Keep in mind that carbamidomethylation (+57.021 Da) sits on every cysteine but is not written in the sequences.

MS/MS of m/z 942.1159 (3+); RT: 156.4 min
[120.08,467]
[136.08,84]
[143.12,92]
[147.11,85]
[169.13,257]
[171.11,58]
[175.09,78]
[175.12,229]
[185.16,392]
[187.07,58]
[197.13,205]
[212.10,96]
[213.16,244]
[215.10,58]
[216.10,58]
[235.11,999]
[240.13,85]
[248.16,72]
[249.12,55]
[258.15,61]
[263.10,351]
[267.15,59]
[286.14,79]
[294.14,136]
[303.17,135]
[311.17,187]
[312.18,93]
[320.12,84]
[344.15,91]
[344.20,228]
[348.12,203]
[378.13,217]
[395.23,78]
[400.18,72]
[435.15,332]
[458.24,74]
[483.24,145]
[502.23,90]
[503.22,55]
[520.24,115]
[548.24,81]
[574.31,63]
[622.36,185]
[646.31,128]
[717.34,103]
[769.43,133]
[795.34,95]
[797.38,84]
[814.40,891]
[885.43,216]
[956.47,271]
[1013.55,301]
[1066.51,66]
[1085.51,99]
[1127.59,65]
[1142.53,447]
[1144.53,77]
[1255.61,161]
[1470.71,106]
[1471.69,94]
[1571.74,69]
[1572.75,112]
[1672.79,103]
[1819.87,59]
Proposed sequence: DFDGINPVFFTTSQLGEAAPAYGNHR
Posterior probability: 99%
Mods: none; Chemical formula: C127H182N34O40; Monoisotopic mass: 2823.3253 Da; Explained intensity: 72%; Cleavages seen: 19 of 25; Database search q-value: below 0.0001; From protein: Aspartate-semialdehyde dehydrogenase (asd, B4F0U9); Organism: Proteus mirabilis; Precursor neutral mass: 2823.326 Da
Ions assigned: 175.12 -> y1; 312.18 -> y2; 483.24 -> y4; 646.31 -> y5; 717.34 -> y6; 814.40 -> y7; 885.43 -> y8; 956.47 -> y9; 1085.51 -> y10; 1142.53 -> y11; 1255.61 -> y12; 1470.71 -> y14; 1571.74 -> y15; 1672.79 -> y16; 1819.87 -> y17; 263.10 -> b2; 378.13 -> b3; 435.15 -> b4; 548.24 -> b5; 235.11 -> a2; 520.24 -> a5; 143.12 -> GI-CO internal; 169.13 -> PV-CO internal; 171.11 -> GI internal; 187.07 -> GE internal; 197.13 -> PV internal; 212.10 -> NP internal; 216.10 -> SQ internal; 240.13 -> AAP internal; 249.12 -> FT internal; 286.14 -> DGI internal; 311.17 -> NPV internal; 320.12 -> FDG internal; 344.20 -> PVF internal; 400.18 -> DGIN internal; 458.24 -> NPVF internal; 120.08 -> Imm-F; 136.08 -> Imm-Y; 1572.75 -> y15 isotope
Another precursor seems to contribute: VIVDESNNPFFGGLFTK (2+, m/z 942.48): 147.11 -> y1; 213.16 -> b2; 248.16 -> y2; 395.23 -> y3; 622.36 -> y6; 769.43 -> y7; 1013.55 -> y9; 1127.59 -> y10

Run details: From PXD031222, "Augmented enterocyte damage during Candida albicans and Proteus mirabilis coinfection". Species in the dataset: Candida albicans and Proteus mirabilis HI4320. Conditions of this sample: strain: HI4320; medium: KBM cell culture medium; treatment: none (unconditioned medium); time: 5 h. The protease used was trypsin. MS instrument: Q Exactive HF.